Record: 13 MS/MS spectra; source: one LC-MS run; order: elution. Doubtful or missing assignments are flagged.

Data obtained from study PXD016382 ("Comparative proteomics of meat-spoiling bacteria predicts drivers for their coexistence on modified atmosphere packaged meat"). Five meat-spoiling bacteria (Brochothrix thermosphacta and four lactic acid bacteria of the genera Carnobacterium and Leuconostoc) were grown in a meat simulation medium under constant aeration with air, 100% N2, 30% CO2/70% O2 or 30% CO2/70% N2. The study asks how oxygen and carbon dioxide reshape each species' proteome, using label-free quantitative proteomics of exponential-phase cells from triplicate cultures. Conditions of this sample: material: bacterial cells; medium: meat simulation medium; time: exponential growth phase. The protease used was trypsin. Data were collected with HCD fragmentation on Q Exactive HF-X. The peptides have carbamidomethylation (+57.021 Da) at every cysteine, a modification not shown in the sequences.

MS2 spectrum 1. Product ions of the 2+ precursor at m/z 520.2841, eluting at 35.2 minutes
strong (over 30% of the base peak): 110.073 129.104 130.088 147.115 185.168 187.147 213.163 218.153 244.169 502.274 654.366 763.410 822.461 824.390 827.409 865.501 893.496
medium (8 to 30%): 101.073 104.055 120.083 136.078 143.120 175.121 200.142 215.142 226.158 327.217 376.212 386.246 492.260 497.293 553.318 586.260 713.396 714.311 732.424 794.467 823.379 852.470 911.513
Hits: {"VIIQM[Oxidation]YEK": "secure, 98%"}
Chemical formula: C47H78N10O14S
Matched intensity: 40%
Order not fixed by the main ion series: V1-I2, I3-Q4, M5-E7
Ions assigned:
147.12 y1
586.26 y4
827.41 y6
213.16 b2
129.10 y1-H2O
130.09 y1-NH3
763.41 y6-CH4SO
185.17 a2
502.27 internal IIQM[Oxidation]
101.07 imm Q
104.06 imm M
136.08 imm Y

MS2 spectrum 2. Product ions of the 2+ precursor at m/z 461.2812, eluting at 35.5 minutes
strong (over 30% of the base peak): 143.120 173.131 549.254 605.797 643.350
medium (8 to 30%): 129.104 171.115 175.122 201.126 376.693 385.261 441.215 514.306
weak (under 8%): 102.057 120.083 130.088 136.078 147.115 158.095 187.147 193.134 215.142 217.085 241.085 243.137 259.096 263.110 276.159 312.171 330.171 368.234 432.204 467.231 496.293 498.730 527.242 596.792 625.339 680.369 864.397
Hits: {"KIGEFLSK": "probable, 90%"}
Chemical formula: C43H72N10O12
Matched intensity: 3%
Order not fixed by the main ion series: K1-I2, E4-S7
Ions assigned:
147.12 y1
312.17 y5(2+)
680.37 y6
130.09 y1-NH3
120.08 imm F

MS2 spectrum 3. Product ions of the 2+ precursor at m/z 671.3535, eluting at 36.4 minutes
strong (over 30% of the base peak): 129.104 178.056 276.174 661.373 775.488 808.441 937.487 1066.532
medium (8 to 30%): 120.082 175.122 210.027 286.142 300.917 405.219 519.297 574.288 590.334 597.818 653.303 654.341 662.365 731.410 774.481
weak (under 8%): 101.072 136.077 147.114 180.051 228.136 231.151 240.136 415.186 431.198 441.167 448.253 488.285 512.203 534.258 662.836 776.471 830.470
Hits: {"FKEEFAAAATTR": "secure, 99%"}
Chemical formula: C60H92N16O19
Matched intensity: 44%
Order not fixed by the main ion series: A9-T10
Ions assigned:
175.12 y1
448.25 y4
519.30 y5
590.33 y6
661.37 y7
808.44 y8
937.49 y9
597.82 y11(2+)
276.17 b2
405.22 b3
534.26 b4
1066.53 b10
662.84 precursor-NH3(2+)
120.08 imm F

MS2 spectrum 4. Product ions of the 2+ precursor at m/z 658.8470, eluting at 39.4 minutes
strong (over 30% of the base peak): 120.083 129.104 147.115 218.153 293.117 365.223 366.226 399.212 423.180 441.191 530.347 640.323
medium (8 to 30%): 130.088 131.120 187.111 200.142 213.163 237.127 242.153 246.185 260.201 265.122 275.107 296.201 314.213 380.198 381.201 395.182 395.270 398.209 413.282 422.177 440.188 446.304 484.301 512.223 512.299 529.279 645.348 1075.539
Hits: {"IQEELDGITGNK": "uncertain, 60%"}
Ions assigned:
147.12 y1
1075.54 y10
242.15 b2
130.09 y1-NH3

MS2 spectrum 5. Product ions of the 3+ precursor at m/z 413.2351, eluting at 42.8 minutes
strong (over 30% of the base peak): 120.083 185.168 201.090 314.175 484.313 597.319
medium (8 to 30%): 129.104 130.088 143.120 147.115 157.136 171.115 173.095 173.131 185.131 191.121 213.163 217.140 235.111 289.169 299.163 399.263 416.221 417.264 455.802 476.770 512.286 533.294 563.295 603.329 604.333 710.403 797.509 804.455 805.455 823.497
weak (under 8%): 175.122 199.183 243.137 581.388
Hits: {"IGDEDVHLLVK": "probable, 90%"}
Chemical formula: C55H92N14O18
Matched intensity: 11%
Order not fixed by the main ion series: I1-G2, D5-V10
Ions assigned:
147.12 y1
823.50 y7
476.77 y8(2+)
171.12 b2
130.09 y1-NH3
143.12 a2

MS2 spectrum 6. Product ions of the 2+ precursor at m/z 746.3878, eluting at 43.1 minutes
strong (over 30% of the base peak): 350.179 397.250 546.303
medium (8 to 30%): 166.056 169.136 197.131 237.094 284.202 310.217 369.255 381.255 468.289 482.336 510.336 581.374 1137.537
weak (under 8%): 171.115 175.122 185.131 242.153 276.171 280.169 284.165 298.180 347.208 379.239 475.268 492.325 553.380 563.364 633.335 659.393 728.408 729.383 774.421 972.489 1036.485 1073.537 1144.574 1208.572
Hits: {"LGIATDM[Oxidation]DLAQATR": "secure, 99%"}
Chemical formula: C61H106N18O23S
Matched intensity: 35%
Order not fixed by the main ion series: L1-G2, D6-M7
Ions assigned:
175.12 y1
276.17 y2
347.21 y3
475.27 y4
546.30 y5
659.39 y6
774.42 y7
1036.49 y9
1137.54 y10
1208.57 y11
171.12 b2
284.20 b3
972.49 y9-CH4SO
1073.54 y10-CH4SO
1144.57 y11-CH4SO
242.15 internal GIA

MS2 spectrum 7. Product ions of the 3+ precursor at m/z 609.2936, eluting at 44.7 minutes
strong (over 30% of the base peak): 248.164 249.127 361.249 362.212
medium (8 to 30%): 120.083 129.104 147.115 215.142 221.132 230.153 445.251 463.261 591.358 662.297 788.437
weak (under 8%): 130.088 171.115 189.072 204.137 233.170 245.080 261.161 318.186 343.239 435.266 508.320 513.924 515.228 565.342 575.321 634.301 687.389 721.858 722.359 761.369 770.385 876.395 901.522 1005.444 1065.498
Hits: {"REDNFVDEVM[Oxidation]SQVNK": "probable, 90%"}
Chemical formula: C75H120N22O29S
Matched intensity: 18%
Order not fixed by the main ion series: R1-N4, S11-V13
Ions assigned:
147.12 y1
261.16 y2
575.32 y5
722.36 y6
1065.50 y9
515.23 b4
662.30 b5
761.37 b6
876.40 b7
1005.44 b8
129.10 y1-H2O
130.09 y1-NH3
634.30 a5
120.08 imm F
Probable second peptide in the scan: VAFITGAGQGIGK/2 at m/z 609.85, with b2 171.12, y2 204.14, b3 318.19, y8 687.39, y9 788.44, y10 901.52

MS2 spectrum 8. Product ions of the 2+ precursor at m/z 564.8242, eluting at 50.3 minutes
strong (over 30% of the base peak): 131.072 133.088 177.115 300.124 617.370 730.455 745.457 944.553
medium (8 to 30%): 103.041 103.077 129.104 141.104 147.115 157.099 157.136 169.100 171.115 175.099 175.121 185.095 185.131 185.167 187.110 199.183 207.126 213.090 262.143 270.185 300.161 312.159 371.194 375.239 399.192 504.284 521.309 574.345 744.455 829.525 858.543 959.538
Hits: {"SPDVILESIR": "secure, 99%"}
Chemical formula: C49H85N13O17
Matched intensity: 43%
Order not fixed by the main ion series: S8-I9
Ions assigned:
175.12 y1
375.24 y3
504.28 y4
617.37 y5
730.46 y6
829.53 y7
944.55 y8
521.31 y9(2+)
185.10 b2
300.12 b3
399.19 b4
157.10 a2
371.19 a4
312.16 internal PDV

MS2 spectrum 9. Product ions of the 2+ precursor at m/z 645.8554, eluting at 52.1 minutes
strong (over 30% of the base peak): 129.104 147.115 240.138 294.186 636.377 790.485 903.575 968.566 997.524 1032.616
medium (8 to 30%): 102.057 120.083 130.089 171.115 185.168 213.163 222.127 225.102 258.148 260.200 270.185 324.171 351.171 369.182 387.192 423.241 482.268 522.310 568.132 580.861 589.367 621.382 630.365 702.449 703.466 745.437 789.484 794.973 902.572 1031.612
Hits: {"[Gln->pyro-Glu]-QRFPIGSVEFK": "uncertain, 60%"}
Ions assigned:
147.12 y1
294.19 y2
997.52 b9
130.09 y1-NH3
120.08 imm F

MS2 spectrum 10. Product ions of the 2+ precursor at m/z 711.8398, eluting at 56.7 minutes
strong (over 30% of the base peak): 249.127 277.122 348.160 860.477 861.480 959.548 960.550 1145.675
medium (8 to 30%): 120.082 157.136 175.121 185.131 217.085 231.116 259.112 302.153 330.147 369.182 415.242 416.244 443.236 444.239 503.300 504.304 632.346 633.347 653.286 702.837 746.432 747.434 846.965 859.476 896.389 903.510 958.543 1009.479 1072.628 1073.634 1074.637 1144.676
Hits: {"QADVLGWFDDEK": "probable, 90%"}
Chemical formula: C64H91N15O22
Matched intensity: 7%
Order not fixed by the main ion series: Q1-V4, G6-W7, F8-K12
Ions assigned:
653.29 y5
896.39 y7
1009.48 y8
702.84 precursor-H2O(2+)
120.08 imm F

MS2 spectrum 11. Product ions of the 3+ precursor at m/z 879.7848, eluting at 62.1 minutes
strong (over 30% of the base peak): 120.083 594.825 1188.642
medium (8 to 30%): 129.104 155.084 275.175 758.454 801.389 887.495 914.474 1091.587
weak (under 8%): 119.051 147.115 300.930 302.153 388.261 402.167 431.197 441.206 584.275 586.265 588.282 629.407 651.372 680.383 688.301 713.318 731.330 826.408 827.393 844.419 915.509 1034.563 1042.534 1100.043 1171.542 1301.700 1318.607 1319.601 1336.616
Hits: {"GENTSLELGSNSFIPGFEEQLIGAK": "secure, 99%"}
Chemical formula: C116H181N29O41
Matched intensity: 87%
Order not fixed by the main ion series: G1-T4, S5-E7, G9-F13, Q20-L21, G23-A24
Ions assigned:
147.12 y1
275.18 y3
388.26 y4
629.41 y6
758.45 y7
887.50 y8
1034.56 y9
1091.59 y10
1188.64 y11
594.83 y11(2+)
651.37 y12(2+)
402.17 b4
731.33 b7
844.42 b8
1336.62 b13
129.10 y1-H2O
584.28 b6-H2O
713.32 b7-H2O
826.41 b8-H2O
827.39 b8-NH3
1171.54 b12-H2O
1318.61 b13-H2O
1319.60 b13-NH3
155.08 internal PG
302.15 internal PGF
431.20 internal PGFE
688.30 internal PGFEEQ
120.08 imm F

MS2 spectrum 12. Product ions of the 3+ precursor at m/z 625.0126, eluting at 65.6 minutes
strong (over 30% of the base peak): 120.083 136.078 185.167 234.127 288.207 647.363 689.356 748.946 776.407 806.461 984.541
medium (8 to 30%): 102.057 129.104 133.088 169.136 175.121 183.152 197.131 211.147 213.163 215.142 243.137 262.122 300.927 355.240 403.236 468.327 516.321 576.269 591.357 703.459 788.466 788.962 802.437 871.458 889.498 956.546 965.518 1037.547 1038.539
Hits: {"NFDLRPAGIIEMLDLR": "secure, 99%"}
Chemical formula: C83H137N23O24S
Matched intensity: 61%
Order not fixed by the main ion series: N1-F2, L4-G8
Ions assigned:
175.12 y1
288.21 y2
403.24 y3
516.32 y4
647.36 y5
776.41 y6
889.50 y7
748.95 y13(2+)
806.46 y14(2+)
262.12 b2
871.46 b8
984.54 b9
234.13 a2
956.55 a9
215.14 internal IE-CO
243.14 internal IE
355.24 internal AGII
102.06 imm E
120.08 imm F

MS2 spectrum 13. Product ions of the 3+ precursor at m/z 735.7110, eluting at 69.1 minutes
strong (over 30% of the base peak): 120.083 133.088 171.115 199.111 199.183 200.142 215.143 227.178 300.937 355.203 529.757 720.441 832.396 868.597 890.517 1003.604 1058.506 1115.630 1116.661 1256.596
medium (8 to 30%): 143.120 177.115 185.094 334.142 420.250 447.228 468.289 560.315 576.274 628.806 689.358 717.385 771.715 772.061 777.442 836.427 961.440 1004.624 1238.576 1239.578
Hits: {"ELFEGIFIPTPEDWENLR": "probable, 90%"}
Chemical formula: C103H149N23O31
Matched intensity: 41%
Order not fixed by the main ion series: E1-G5, P9-T10, W14-R18
Ions assigned:
717.39 y5
832.40 y6
961.44 y7
1058.51 y8
529.76 y8(2+)
1256.60 y10
628.81 y10(2+)
576.27 b5
689.36 b6
836.43 b7
1238.58 y10-H2O
1239.58 y10-NH3
215.14 a2
334.14 internal FEG
447.23 internal LFEG
120.08 imm F
Probable second peptide in the scan: SPVAIIILDGFGLR/2 at m/z 735.95, with b2 185.09, b4 355.20, b5 468.29, y8 890.52, y9 1003.60